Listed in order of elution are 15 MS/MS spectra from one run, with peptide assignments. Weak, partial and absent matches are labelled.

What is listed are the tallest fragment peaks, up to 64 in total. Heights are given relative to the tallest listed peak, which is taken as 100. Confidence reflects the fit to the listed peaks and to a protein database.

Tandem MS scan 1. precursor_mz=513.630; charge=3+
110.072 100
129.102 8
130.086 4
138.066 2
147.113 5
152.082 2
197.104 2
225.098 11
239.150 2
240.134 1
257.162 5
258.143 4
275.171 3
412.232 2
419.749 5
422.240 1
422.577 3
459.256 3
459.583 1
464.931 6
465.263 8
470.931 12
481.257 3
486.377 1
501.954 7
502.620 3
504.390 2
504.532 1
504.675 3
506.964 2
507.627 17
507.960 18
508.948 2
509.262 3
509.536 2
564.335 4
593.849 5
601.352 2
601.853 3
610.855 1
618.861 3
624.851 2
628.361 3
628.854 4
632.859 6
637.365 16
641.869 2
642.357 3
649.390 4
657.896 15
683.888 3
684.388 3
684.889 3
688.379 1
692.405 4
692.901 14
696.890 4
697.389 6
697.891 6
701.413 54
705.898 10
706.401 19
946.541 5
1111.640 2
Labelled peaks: 147.113 = y1 +K; 275.171 = y2 +Q; 412.232 = y3 +H; 946.541 = y7; 601.352 = y9^2 +VR; 657.896 = y10^2 +L; 701.413 = y11^2 +S; 225.098 = b2 +HS; 564.335 = b9^2; 632.859 = b10^2 +H; 696.890 = b11^2 +Q; 129.102 = y1-H2O; 130.086 = y1-NH3; 257.162 = y2-H2O; 258.143 = y2-NH3; 649.390 = y10-NH3^2; 692.405 = y11-H2O^2; 692.901 = y11-NH3^2; 688.379 = b11-NH3^2; 197.104 = a2; 507.627 = precursor-H2O^3; 507.960 = precursor-NH3^3; 110.072 = imm. H; 601.853 = y9^2 M+1; 697.389 = b11^2 M+1; 697.891 = b11^2 M+2
Rank 1: HSLVRHQRIHQK (prob. 0.99)

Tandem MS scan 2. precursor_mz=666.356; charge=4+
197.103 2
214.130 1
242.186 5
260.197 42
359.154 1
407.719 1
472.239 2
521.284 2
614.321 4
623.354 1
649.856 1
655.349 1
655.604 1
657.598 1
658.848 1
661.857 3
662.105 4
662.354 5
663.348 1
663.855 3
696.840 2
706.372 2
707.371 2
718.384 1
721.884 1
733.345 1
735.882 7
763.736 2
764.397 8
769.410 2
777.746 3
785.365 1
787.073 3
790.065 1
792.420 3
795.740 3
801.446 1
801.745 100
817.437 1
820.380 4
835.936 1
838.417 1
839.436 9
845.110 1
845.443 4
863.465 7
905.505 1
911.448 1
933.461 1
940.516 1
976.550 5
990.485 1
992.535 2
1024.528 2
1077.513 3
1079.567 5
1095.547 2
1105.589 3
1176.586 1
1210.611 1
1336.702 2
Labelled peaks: 260.197 = y2 +LK; 905.505 = y8; 992.535 = y9 +S; 1079.567 = y10 +S; 1336.702 = y13 +SGL; 718.384 = y14^2 +V; 214.130 = b2 +GR; 407.719 = b9^2; 521.284 = b11^2 +NL; 614.321 = b12^2 +W; 663.855 = b13^2 +V; 707.371 = b14^2 +S; 735.882 = b15^2 +G; 792.420 = b16^2 +L; 835.936 = b17^2 +S; 801.745 = b24^3; 839.436 = b25^3 +L; 242.186 = y2-H2O; 197.103 = b2-NH3; 911.448 = b10-NH3; 1024.528 = b11-NH3; 1210.611 = b12-NH3; 655.349 = b13-NH3^2; 661.857 = precursor-H2O^4; 662.105 = precursor-NH3^4; 662.354 = precursor-NH3^4 M+1
Rank 1: GRVGSGSGRNLWVSGLSSTTRATDLK (prob. 0.90)

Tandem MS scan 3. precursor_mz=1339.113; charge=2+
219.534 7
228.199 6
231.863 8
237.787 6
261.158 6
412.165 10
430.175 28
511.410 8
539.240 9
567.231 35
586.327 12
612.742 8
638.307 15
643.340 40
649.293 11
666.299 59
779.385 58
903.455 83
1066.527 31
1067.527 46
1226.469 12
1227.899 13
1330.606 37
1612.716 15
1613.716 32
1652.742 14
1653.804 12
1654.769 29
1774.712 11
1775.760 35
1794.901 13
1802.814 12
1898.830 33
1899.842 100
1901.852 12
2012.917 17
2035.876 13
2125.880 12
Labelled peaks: 261.158 = y2 +NK; 586.327 = y5 +PVE; 643.340 = y6 +G; 903.455 = y8 +PY; 1066.527 = y9 +Y; 1898.830 = y16; 430.175 = b3 +EYH; 567.231 = b4 +H; 666.299 = b5 +V; 779.385 = b6 +L; 412.165 = b3-H2O; 539.240 = a4; 638.307 = a5; 1330.606 = precursor-NH3^2
Rank 1: EYHHVLPYQEAEDYPYGPVENK (prob. 0.90)

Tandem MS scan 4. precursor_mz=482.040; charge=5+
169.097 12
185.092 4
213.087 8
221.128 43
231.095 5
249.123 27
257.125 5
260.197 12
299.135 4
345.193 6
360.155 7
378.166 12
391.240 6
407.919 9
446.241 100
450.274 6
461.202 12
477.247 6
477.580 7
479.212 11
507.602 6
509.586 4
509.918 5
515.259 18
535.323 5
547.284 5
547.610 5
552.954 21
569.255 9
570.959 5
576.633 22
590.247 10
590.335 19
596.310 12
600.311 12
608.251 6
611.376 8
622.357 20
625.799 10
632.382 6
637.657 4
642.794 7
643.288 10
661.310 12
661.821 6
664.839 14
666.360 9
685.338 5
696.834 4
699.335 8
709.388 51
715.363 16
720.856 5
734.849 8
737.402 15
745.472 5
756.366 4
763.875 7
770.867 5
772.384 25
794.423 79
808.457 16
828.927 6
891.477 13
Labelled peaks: 260.197 = y2 +IK; 666.360 = y6; 596.310 = y10^2; 664.839 = y11^2 +H; 715.363 = y12^2 +T; 477.247 = y12^3; 772.384 = y13^2 +N; 515.259 = y13^3; 828.927 = y14^2 +L; 552.954 = y14^3; 576.633 = y15^3 +A; 600.311 = y16^3 +A; 249.123 = b2 +TF; 378.166 = b3 +E; 479.212 = b4 +T; 608.251 = b5 +E; 763.875 = y13-NH3^2; 360.155 = b3-H2O; 461.202 = b4-H2O; 590.247 = b5-H2O; 221.128 = a2; 477.580 = y12^3 M+1
Rank 1: TFETEAALNTHMRTHGMAFIK (prob. 0.99)

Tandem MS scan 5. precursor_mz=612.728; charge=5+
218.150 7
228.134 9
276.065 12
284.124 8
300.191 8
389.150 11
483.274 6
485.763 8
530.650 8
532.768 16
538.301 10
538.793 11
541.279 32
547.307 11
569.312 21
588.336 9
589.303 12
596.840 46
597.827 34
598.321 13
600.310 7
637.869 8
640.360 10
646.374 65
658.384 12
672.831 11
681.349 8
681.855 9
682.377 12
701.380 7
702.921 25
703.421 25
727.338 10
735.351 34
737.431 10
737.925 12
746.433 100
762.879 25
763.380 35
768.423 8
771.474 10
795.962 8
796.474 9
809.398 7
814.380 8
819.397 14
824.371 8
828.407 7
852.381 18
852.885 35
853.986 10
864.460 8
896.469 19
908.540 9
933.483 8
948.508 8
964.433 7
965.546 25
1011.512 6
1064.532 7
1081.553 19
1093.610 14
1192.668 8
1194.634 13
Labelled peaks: 658.384 = y5; 771.474 = y6 +I; 965.546 = y8 +GH; 483.274 = y8^2; 1093.610 = y9 +Q; 547.307 = y9^2; 1192.668 = y10 +V; 596.840 = y10^2; 646.374 = y11^2 +V; 702.921 = y12^2 +I; 746.433 = y13^2 +S; 795.962 = y14^2 +V; 569.312 = y15^3 +D; 933.483 = y16^2 +C(+57.02); 228.134 = b2 +LN; 640.360 = b5 +QQR; 768.423 = b6 +Q; 896.469 = b7 +Q; 1081.553 = b9 +GQ; 541.279 = b9^2; 1194.634 = b10 +L; 597.827 = b10^2; 735.351 = b12^2 +C(+57.02)D; 828.407 = b14^2 +VS; 948.508 = y8-NH3; 538.793 = y9-NH3^2; 588.336 = y10-NH3^2; 637.869 = y11-NH3^2; 737.431 = y13-H2O^2; 737.925 = y13-NH3^2; 1064.532 = b9-NH3; 532.768 = b9-NH3^2; 589.303 = b10-NH3^2; 819.397 = b14-H2O^2; 276.065 = C(+57.02)D internal; 300.191 = VSI internal; 389.150 = LC(+57.02)D internal; 703.421 = y12^2 M+1
Rank 1: LNQQRQQGQLC(+57.02)DVSIVVQGHIFRAHK (prob. 0.99)

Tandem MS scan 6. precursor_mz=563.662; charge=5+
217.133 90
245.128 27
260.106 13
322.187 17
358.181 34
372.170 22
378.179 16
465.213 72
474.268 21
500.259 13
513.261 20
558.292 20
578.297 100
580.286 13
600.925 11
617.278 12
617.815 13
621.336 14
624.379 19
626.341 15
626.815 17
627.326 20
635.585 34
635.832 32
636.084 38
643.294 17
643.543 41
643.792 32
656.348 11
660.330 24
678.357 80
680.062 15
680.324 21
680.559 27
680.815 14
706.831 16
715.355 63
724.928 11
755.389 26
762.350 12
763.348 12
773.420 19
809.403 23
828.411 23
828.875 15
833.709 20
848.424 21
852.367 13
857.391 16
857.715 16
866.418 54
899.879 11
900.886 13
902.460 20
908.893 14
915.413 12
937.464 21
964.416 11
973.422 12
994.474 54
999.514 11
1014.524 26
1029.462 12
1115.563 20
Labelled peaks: 378.179 = y3 +C(+57.02)AK; 465.213 = y4 +S; 578.297 = y5 +L; 715.355 = y6 +H; 358.181 = y6^2; 1014.524 = y8 +WI; 1115.563 = y9 +T; 558.292 = y9^2; 626.815 = y10^2 +H; 706.831 = y11^2 +C(+57.02); 1029.462 = y16^2; 833.709 = y20^3; 857.391 = y21^3 +A; 245.128 = b2 +PF; 626.341 = b6; 999.514 = b9 +MIE; 500.259 = b9^2; 900.886 = b15^2; 600.925 = b15^3; 617.815 = y10-H2O^2; 762.350 = y12-H2O^2; 899.879 = y14-NH3^2; 217.133 = a2
Rank 1: PFAGRPMIEC(+57.02)NEC(+57.02)HTWIHLSC(+57.02)AK (prob. 0.99)

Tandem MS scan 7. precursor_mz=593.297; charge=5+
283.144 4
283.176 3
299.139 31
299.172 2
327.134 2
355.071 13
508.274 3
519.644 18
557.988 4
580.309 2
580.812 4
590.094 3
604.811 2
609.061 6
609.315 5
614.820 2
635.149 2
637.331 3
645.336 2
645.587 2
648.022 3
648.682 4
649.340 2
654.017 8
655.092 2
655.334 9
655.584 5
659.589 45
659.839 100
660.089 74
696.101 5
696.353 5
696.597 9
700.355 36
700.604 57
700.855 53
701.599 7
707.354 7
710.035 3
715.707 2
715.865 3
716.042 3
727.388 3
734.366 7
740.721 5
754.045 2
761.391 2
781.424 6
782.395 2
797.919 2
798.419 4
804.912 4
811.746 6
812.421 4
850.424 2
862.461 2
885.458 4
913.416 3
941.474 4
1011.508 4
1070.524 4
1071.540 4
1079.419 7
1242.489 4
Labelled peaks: 508.274 = y3 +WFR; 734.366 = y5 +PE; 862.461 = y6 +K; 519.644 = y12^3; 557.988 = y13^3 +D; 715.707 = y17^3; 327.134 = b2 +YY; 299.139 = a2; 716.042 = y17^3 M+1
Rank 1: YYGYRNPSC(+57.02)EDGRLRVLKPEWFR isolated at M+1 (prob. 0.85); YYGYRN(+0.98)PSC(+57.02)EDGRLRVLKPEWFR (prob. 0.05)
A deamidated peptide is hard to tell from a heavier isotope of the unmodified one.

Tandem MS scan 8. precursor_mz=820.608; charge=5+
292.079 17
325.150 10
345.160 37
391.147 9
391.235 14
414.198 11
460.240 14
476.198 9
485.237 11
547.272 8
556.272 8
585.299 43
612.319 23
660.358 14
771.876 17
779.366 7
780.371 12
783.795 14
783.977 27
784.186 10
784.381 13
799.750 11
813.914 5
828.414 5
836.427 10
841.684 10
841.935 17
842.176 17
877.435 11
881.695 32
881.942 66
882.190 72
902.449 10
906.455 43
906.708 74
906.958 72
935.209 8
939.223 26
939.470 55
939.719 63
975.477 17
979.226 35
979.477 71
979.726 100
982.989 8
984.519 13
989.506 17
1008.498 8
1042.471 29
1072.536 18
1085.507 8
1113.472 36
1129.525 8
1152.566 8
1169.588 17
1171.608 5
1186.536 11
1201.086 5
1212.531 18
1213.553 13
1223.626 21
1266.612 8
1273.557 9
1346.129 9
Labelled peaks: 460.240 = y4; 547.272 = y5 +S; 660.358 = y6 +L; 989.506 = y9 +TLD; 1223.626 = y11 +PH; 612.319 = y11^2; 345.160 = b3 +ALC(+57.02); 476.198 = b4 +M
Rank 1: ALC(+57.02)MVC(+57.02)GAEIRAPSADTARSHILEQHPHTLDLSPSEK isolated at M+1 (prob. 0.60)

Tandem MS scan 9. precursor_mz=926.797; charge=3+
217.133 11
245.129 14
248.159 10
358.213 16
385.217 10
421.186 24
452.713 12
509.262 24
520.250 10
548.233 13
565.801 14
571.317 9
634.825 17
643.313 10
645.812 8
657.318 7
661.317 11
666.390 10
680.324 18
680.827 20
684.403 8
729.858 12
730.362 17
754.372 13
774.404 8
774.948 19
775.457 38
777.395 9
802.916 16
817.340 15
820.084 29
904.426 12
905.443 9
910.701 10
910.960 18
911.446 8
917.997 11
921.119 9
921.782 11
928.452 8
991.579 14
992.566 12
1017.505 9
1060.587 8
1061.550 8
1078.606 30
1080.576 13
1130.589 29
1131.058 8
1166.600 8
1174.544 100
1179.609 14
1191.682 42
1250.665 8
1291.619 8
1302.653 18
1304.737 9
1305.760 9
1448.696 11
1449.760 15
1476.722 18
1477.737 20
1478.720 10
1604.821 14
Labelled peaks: 421.186 = y3 +C(+57.02)NK; 520.250 = y4 +V; 657.318 = y5 +H; 817.340 = y6 +C(+57.02); 1174.544 = y9 +PFI; 1302.653 = y10 +K; 904.426 = b7; 452.713 = b7^2; 1017.505 = b8 +L; 509.262 = b8^2; 1130.589 = b9 +L; 565.801 = b9^2; 645.812 = b10^2 +C(+57.02); 1476.722 = b12 +SV; 1604.821 = b13 +K; 802.916 = b13^2; 1061.550 = b17^2; 1179.609 = b19^2 +HV; 643.313 = y10-NH3^2; 680.324 = b11-H2O^2; 680.827 = b11-NH3^2; 729.858 = b12-H2O^2; 730.362 = b12-NH3^2; 921.119 = precursor-NH3^3; 217.133 = PF-CO internal; 245.129 = PF internal; 358.213 = PFI internal; 754.372 = PFIC(+57.02)HV internal; 1477.737 = b12 M+1
Rank 1: (-17.03)-QLERHQELLC(+57.02)SVKPFIC(+57.02)HVC(+57.02)NK (prob. 0.90)
Probably mixed in: TSDPFILSGHILSVHTK (2+, m/z 926.50): 248.159 = y2; 385.217 = y3; 548.233 = b5; 571.317 = y5; 661.317 = b6; 684.403 = y6; 774.404 = b7; 1078.606 = y10; 1191.682 = y11

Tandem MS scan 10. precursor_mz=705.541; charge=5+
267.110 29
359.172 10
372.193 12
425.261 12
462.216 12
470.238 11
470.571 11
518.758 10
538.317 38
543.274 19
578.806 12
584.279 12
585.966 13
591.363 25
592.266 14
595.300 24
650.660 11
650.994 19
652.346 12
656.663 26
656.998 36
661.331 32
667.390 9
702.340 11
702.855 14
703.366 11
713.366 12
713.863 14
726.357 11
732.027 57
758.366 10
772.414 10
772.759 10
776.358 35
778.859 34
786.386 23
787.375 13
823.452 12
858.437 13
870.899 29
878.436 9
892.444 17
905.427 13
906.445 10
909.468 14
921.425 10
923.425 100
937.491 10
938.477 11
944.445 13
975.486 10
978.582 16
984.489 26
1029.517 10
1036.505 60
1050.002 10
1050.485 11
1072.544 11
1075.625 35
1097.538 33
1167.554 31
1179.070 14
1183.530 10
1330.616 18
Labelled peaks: 661.331 = y5; 776.358 = y6 +D; 923.425 = y7 +F; 462.216 = y7^2; 1036.505 = y8 +I; 518.758 = y8^2; 1167.554 = y9 +M; 584.279 = y9^2; 1330.616 = y10 +Y; 778.859 = y12^2 +PE; 870.899 = y14^2 +PS; 267.110 = b2 +HE; 786.386 = b6; 713.366 = b12^2; 892.444 = b15^2 +PNF; 595.300 = b15^3; 984.489 = b17^2 +PS; 656.663 = b17^3; 1097.538 = b19^2 +PE; 732.027 = b19^3; 1179.070 = b20^2 +Y; 975.486 = b17-H2O^2; 359.172 = PNF internal; 656.998 = b17^3 M+1; 713.863 = b12^2 M+1
Rank 1: HELYSRASQKPQPNFPSPEYMIFDHEFTK (prob. 0.90)

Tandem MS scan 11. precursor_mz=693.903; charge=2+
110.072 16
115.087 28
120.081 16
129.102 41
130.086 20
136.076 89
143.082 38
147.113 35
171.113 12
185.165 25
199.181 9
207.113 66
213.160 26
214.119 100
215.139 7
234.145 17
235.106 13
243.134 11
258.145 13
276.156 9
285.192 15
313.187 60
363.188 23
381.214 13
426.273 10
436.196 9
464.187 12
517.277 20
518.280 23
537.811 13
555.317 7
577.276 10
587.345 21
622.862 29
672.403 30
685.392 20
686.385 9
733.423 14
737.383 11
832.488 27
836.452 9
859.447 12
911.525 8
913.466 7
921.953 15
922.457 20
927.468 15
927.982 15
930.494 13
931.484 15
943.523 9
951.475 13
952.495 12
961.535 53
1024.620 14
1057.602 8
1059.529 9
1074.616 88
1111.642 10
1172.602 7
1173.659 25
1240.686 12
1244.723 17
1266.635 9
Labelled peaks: 147.113 = y1 +K; 276.156 = y2 +E; 363.188 = y3 +S; 733.423 = y6 +RTI; 832.488 = y7 +V; 961.535 = y8 +E; 1074.616 = y9 +L; 537.811 = y9^2; 587.345 = y10^2 +V; 1244.723 = y11 +A; 622.862 = y11^2; 143.082 = b1 +(+43.01)-V; 214.119 = b2 +A; 313.187 = b3 +V; 426.273 = b4 +L; 555.317 = b5 +E; 911.525 = b8 +VRT; 1024.620 = b9 +I; 1111.642 = b10 +S; 1240.686 = b11 +E; 129.102 = y1-H2O; 130.086 = y1-NH3; 258.145 = y2-H2O; 943.523 = y8-H2O; 1057.602 = y9-NH3; 115.087 = a1; 285.192 = a3; 685.392 = precursor-NH3^2; 171.113 = AV internal; 185.165 = VL-CO internal; 213.160 = VL internal; 215.139 = TI internal; 243.134 = LE internal
Rank 1: (+43.01)-VAVLEVRTISEK (prob. 0.99)

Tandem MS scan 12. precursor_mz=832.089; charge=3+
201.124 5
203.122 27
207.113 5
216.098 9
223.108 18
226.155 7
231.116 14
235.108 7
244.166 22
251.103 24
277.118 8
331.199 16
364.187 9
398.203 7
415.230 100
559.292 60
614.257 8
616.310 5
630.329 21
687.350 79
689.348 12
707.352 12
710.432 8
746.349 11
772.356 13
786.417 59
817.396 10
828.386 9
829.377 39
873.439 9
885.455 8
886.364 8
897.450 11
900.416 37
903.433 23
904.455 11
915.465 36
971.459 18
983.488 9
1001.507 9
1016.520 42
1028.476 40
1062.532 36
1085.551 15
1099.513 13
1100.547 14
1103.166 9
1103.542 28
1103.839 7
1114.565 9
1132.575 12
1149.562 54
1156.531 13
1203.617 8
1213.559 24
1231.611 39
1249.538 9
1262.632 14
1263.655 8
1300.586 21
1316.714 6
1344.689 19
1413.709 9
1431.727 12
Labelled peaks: 244.166 = y2 +PK; 331.199 = y3 +S; 559.292 = y5 +PM; 630.329 = y6 +A; 687.350 = y7 +G; 786.417 = y8 +V; 915.465 = y9 +E; 1062.532 = y10 +F; 1149.562 = y11 +S; 231.116 = b2 +MV; 903.433 = b9; 1016.520 = b10 +L; 1103.542 = b11 +S; 1231.611 = b12 +Q; 616.310 = b12^2; 1344.689 = b13 +L; 1431.727 = b14 +S; 226.155 = y2-H2O; 223.108 = y4-NH3^2; 897.450 = y9-H2O; 1085.551 = b11-H2O; 1413.709 = b14-H2O; 203.122 = a2; 1203.617 = a12; 201.124 = LS internal; 207.113 = SF-CO internal; 216.098 = SQ internal; 235.108 = SF internal; 277.118 = FE internal
Rank 1: MVSVDRGSALSQLSFEVGAPMSPK isolated at M+1 (prob. 0.90)

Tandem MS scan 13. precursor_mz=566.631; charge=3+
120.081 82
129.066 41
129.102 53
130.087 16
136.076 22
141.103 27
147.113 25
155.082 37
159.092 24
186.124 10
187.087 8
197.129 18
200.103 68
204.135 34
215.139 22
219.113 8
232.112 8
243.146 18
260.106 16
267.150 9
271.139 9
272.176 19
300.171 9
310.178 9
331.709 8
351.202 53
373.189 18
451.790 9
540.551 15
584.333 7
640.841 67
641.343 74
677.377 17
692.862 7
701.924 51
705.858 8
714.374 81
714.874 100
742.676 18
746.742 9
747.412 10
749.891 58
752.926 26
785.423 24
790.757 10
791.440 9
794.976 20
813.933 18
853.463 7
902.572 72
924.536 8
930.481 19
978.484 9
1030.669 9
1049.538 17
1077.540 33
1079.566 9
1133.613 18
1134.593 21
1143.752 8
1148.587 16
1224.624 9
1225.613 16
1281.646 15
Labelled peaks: 147.113 = y1 +K; 204.135 = y2 +G; 351.202 = y3 +F; 791.440 = y7; 1133.613 = y10 +NEV; 640.841 = y11^2 +F; 714.374 = y12^2 +F; 749.891 = y13^2 +A; 785.423 = y14^2 +A; 813.933 = y15^2 +G; 129.066 = b2 +AG; 200.103 = b3 +A; 271.139 = b4 +A; 129.102 = y1-H2O; 130.087 = y1-NH3; 186.124 = y2-H2O; 705.858 = y12-NH3^2; 243.146 = a4; 120.081 = imm. F; 641.343 = y11^2 M+1; 714.874 = y12^2 M+1
Rank 1: AGAAFFNEVRNAVFGK (prob. 0.99)

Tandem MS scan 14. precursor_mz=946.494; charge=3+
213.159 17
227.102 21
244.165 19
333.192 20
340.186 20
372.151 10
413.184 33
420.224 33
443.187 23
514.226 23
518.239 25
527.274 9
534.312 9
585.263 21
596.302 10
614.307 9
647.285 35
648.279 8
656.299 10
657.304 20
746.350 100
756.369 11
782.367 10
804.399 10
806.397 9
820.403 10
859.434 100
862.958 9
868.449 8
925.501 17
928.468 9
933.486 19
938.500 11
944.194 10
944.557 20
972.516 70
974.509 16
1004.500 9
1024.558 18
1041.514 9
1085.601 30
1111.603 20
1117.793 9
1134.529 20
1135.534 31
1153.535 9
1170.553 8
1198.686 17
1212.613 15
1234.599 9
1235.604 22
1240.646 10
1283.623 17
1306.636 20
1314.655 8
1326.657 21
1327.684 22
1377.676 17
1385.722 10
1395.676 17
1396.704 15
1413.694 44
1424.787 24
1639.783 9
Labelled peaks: 244.165 = y2 +PK; 518.239 = y4 +NC(+57.02); 647.285 = y5 +E; 746.350 = y6 +V; 859.434 = y7 +L; 972.516 = y8 +L; 1085.601 = y9 +L; 1198.686 = y10 +L; 1424.787 = y12 +PE; 213.159 = b2 +VI; 1024.558 = b9; 1212.613 = b11 +GM; 1326.657 = b12 +N; 1413.694 = b13 +S; 1639.783 = b15 +PE; 820.403 = b15^2; 933.486 = b17^2 +LL; 1395.676 = b13-H2O; 227.102 = PE internal; 340.186 = PEL internal
Rank 1: VIEQPIRGMGMNSPELLLLVENC(+57.02)PK (prob. 0.99)

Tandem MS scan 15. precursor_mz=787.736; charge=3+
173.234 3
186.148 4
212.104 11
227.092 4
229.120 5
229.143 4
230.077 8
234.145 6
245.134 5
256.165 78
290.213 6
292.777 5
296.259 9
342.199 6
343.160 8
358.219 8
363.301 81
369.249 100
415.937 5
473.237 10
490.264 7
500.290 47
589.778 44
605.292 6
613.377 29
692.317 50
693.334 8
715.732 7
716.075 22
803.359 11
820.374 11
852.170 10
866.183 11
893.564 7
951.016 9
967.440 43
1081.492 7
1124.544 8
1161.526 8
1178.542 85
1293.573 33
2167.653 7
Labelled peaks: 234.145 = y2 +SK; 490.264 = y4 +QQ; 605.292 = y5 +D; 692.317 = y6 +S; 820.374 = y7 +Q; 967.440 = y8 +F; 1081.492 = y9 +N; 1178.542 = y10 +P; 589.778 = y10^2; 1293.573 = y11 +D; 256.165 = b2 +(+43.01)-VI; 369.249 = b3 +L; 500.290 = b4 +M; 613.377 = b5 +L; 473.237 = y4-NH3; 803.359 = y7-NH3; 1161.526 = y10-NH3; 212.104 = PN internal; 229.120 = LD internal; 230.077 = DN internal; 245.134 = LM internal; 343.160 = LDN internal
Rank 1: (+43.01)-VILMLLDNLDPNFQSDQQSK (prob. 0.90)

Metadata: Source species: Homo sapiens. The sample: strain: U2OS; treatment: hydroxyurea; time: 24 h; extract: His10-SUMO-2 conjugate purification (denaturing). The peptides come from proteins digested with trypsin. How were the ions fragmented? By HCD.